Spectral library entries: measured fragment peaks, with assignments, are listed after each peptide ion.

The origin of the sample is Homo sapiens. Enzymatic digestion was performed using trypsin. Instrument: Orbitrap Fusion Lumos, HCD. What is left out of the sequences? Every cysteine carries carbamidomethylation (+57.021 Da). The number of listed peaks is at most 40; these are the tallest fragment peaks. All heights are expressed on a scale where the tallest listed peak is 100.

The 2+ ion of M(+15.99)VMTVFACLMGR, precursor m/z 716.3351
124.15 4
129.10 7
136.08 11
145.12 5
155.12 6
167.13 6
175.12 8 y1
178.20 34
178.22 100
201.12 23 internal TV
219.12 40 a2
226.12 7
247.11 26 b2
249.13 6
272.17 11
367.74 8
378.15 15 b3
479.21 7
601.79 8
627.33 20
636.30 11 y5
707.33 23 y6
774.39 13
854.40 54 y7
953.46 23 y8
1010.46 7
1054.52 60 y9
1185.56 52 y10
P(correct): 99%

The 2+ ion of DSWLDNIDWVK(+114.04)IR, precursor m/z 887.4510
151.93 6
159.09 22 immonium W
175.12 9 y1
178.22 100
178.23 8
183.11 6
277.24 6
279.13 6
306.04 8
310.12 6
318.40 6
338.79 7
371.13 10 b3-H2O
389.15 9 b3
629.42 9 y4
930.51 24 y6
1157.64 9 y8
1257.63 11
1272.66 27 y9
1273.68 14
1385.75 15 y10
P(correct): 99%

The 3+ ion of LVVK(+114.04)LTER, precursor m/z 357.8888
105.74 7
111.23 6
114.09 6
120.08 9
125.03 6
129.10 28
130.06 7
136.08 10
141.10 18
147.11 10
153.10 10
171.15 11
175.12 25 y1
178.21 52
184.88 8
185.16 50 a2
197.13 10
197.72 9
213.16 16 b2
214.12 10
271.14 14
287.01 28
288.01 22
321.24 40
339.25 100
340.18 10
341.02 17
350.18 10
352.21 16 precursor-NH3³⁺
405.21 22 y3
496.23 11
518.29 60 y4
703.41 18
760.43 19 y5
817.30 10
859.81 9
P(correct): 99%